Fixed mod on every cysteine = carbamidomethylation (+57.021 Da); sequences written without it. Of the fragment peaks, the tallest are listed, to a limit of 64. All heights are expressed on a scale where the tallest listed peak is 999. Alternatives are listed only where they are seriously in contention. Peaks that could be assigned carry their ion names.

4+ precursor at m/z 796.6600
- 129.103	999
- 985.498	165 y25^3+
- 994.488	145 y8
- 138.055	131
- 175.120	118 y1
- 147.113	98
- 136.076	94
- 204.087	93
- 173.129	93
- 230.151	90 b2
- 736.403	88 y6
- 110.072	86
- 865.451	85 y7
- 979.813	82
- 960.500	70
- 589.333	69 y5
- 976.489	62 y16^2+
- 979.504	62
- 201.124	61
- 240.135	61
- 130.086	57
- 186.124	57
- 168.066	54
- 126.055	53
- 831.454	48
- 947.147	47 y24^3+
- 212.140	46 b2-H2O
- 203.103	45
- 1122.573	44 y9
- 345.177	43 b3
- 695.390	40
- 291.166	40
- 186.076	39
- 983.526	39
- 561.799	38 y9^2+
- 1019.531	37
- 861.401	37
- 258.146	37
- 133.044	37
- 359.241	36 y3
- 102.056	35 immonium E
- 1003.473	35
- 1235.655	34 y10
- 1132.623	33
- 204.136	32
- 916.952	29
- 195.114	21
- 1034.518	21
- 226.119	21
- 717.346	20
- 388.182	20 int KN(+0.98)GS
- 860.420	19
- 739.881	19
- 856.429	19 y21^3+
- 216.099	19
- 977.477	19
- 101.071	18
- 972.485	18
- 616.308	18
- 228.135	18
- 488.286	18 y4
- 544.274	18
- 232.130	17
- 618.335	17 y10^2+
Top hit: TKN(+0.98)GSKDKEKDSEKEKDLKEEFTEALR [60%] or TKNGSKDKEKDSEKEKDLKEEFTEALR at M+1 [40%]
From protein: Tripeptidyl-peptidase 2 (TPP2, P29144) | Location: 1000-1026 | Observed mass: 3182.611 Da

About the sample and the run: The sample is from Homo sapiens. Sample details: material: ejaculated spermatozoa. The protease used was trypsin. Ion dissociation was performed by HCD.